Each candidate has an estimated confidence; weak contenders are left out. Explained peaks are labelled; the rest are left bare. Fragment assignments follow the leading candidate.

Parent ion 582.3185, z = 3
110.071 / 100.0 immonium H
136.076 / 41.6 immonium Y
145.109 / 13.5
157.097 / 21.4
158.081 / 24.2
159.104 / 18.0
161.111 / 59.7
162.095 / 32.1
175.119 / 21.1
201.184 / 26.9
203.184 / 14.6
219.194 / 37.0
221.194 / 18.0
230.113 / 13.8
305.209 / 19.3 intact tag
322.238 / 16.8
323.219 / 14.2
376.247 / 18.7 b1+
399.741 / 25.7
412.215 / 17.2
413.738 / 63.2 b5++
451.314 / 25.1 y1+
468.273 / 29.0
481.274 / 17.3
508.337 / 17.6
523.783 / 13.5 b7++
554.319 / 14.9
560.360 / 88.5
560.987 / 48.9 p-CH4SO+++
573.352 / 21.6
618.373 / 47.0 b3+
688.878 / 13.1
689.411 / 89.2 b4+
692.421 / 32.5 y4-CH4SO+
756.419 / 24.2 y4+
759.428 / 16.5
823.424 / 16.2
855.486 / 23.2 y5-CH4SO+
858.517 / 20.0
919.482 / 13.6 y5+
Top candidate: [+304.2054]-ALEAHYGTM[+15.9949]K[+304.2054] [99%]
Modified residues: an iTRAQ 8-plex tag on the N-terminus, oxidation on M9 and an iTRAQ 8-plex tag on K10; Formula: C63[13C]14H125N19[15N]2O22S; Bond coverage: 7 of 9; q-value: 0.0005; Precursor neutral mass: 1743.934 Da; Order not fixed by the main ion series: L2-E3, T8-M9

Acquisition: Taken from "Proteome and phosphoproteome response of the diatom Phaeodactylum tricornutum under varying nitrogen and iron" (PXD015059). The material is from Phaeodactylum tricornutum. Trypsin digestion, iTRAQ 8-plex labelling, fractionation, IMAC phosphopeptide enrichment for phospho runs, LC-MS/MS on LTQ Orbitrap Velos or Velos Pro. Sample details: material: cells. Cleaved with trypsin. Spectra were acquired on LTQ Orbitrap Velos.